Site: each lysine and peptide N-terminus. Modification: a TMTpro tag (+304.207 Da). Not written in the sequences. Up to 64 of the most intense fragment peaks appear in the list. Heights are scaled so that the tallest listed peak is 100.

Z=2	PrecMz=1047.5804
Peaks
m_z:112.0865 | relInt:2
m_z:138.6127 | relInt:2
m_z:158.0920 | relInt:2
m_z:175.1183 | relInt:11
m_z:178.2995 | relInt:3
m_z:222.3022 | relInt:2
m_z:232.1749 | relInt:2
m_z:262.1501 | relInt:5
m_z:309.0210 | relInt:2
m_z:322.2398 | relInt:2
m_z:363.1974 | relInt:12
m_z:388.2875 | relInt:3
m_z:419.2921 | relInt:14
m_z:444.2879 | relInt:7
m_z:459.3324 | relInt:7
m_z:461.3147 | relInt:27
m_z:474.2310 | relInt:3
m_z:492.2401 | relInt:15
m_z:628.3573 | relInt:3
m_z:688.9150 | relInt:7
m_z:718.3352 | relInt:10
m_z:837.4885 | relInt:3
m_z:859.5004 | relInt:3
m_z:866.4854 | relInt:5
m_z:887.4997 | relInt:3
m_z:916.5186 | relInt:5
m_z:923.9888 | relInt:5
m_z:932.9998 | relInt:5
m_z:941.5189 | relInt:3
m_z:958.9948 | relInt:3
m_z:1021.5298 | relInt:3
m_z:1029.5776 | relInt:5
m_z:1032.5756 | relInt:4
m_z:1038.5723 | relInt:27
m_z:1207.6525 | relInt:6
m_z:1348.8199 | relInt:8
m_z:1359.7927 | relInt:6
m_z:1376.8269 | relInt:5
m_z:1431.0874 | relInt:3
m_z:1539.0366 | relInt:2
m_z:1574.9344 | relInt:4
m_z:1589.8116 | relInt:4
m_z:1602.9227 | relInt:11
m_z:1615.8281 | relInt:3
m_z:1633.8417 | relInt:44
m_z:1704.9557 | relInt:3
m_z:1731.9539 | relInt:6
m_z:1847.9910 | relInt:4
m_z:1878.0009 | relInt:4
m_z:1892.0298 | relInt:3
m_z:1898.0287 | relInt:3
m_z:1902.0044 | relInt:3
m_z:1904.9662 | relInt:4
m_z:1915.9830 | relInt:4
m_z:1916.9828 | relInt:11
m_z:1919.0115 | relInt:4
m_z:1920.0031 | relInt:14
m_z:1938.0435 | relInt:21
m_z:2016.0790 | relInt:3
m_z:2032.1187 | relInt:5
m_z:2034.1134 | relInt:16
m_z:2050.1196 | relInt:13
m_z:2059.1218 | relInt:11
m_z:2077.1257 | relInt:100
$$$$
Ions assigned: 175.1183 -> y1 +R; 262.1501 -> y2 +S; 363.1974 -> y3 +T; 492.2401 -> y4 +E; 718.3352 -> y6 +PE; 1207.6525 -> y8 +GK; 1633.8417 -> y13; 461.3147 -> b1 +R; 887.4997 -> b6; 1376.8269 -> b8 +GK; 688.9150 -> b8++; 1602.9227 -> b10 +PE; 1731.9539 -> b11 +E; 866.4854 -> b11++; 158.0920 -> y1-NH3; 474.2310 -> y4-H2O; 1615.8281 -> y13-H2O; 1359.7927 -> b8-NH3; 859.5004 -> a6; 1348.8199 -> a8; 1038.5723 -> precursor-H2O++; 112.0865 -> Imm-R-NH3
Ranking: {"RPGGSQGKPEETSR": "near certain"}
PTMs: only the fixed ones; Formula: C75[13C]14H150N24[15N]4O29; Theoretical neutral mass: 2093.1475 Da; Protein: Transmembrane protein 143 (Tmem143, Q8VD26); Location: 376-389; Taxon: Mus musculus; Observed mass: 2093.146 Da; Order taken from the database: P2-Q6, G7-K8, P9-E10

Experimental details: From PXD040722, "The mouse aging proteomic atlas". The sample material stems from Mus musculus. Proteomic atlas of aging across eight mouse tissues (aorta, brain, heart, kidney, liver, lung, gastrocnemius muscle, abdominal skin) from male mice aged 6, 15, 24 and 30 months, with 4 biological replicates per age. Whole-tissue lysates and, for five tissues, a low-soluble protein-enriched fraction were analysed with TMT16plex labelling, so each multiplexed run combines all ages. Conditions of this sample: strain: C57BL/6J; genotype: wild type; mixed in run: ages 6, 15, 24 and 30 months. Protein cleavage by trypsin. The experiment used Orbitrap Fusion Lumos as its mass spectrometer.